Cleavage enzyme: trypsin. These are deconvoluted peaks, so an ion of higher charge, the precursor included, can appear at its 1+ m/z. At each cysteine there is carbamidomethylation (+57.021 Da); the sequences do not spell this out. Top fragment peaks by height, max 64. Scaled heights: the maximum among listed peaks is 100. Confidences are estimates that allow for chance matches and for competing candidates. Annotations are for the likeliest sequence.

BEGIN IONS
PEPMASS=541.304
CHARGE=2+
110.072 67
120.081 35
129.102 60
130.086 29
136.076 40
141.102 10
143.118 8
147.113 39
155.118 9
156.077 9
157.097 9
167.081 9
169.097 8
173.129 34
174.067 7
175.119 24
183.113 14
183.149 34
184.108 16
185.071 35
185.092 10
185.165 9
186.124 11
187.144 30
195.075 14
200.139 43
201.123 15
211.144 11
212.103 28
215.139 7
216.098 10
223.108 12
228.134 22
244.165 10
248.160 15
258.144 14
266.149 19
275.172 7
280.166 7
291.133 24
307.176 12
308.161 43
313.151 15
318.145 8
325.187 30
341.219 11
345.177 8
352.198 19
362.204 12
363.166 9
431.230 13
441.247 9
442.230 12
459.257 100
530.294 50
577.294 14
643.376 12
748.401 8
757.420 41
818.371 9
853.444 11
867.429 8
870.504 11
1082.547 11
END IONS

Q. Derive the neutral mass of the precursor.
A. The neutral mass is 1080.593 Da, from (m/z − 1.00728) × 2.

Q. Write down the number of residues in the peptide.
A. Residue count: 10.

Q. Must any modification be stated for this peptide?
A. No, nothing to report.

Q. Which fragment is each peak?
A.
y1-H2O	129.102
y1-NH3	130.086
y1	147.113
a2	184.108
b2-NH3	195.075
b2	212.103
y2	248.160
b3-H2O	307.176
b3-NH3	308.161
int(PNT)	313.151
b3	325.187
int(INI)	341.219
y3-NH3	345.177
y3	362.204
y4-H2O	441.247
y4-NH3	442.230
y4	459.257
y5	530.294
y6	643.376
y7	757.420
y8	870.504

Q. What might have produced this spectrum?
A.
  NPINIAPNTK	0.99

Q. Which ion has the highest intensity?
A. m/z 459.257 represents y4, namely the last 4 residues (PNTK), charge 1+.